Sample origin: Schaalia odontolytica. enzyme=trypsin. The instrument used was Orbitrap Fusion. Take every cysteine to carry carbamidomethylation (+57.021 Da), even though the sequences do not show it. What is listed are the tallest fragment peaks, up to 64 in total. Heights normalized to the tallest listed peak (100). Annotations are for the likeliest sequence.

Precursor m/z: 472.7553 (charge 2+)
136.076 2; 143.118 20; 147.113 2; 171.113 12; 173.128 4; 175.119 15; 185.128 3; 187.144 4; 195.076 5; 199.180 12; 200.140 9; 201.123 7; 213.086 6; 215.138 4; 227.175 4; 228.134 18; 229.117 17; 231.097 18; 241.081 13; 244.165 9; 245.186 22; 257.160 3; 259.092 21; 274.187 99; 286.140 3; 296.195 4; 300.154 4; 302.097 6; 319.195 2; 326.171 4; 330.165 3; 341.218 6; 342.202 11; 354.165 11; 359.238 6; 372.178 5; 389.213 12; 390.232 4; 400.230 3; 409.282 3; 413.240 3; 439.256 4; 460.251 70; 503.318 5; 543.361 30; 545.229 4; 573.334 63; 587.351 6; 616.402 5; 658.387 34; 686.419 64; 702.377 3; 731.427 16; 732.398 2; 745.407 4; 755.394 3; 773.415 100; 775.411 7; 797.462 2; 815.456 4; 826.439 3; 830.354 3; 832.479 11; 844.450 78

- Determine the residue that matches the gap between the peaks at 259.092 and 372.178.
  The gap comes to 113.086. The residue that fits is leucine or isoleucine (L/I), residue mass 113.084.

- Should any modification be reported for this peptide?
  Modifications to report: none.

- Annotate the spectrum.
  - 175.12: y1
- 185.13: internal IA
- 199.18: internal LI-CO
- 227.18: internal LI
- 231.10: a2
- 241.08: b2-H2O
- 257.16: y2-NH3
- 259.09: b2
- 274.19: y2
- 286.14: internal ADV
- 300.15: internal IAD
- 354.17: b3-H2O
- 372.18: b3
- 389.21: y3
- 413.24: internal LIAD
- 460.25: y4
- 573.33: y5
- 686.42: y6
- 815.46: y7

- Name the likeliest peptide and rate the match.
  EELIADVR, high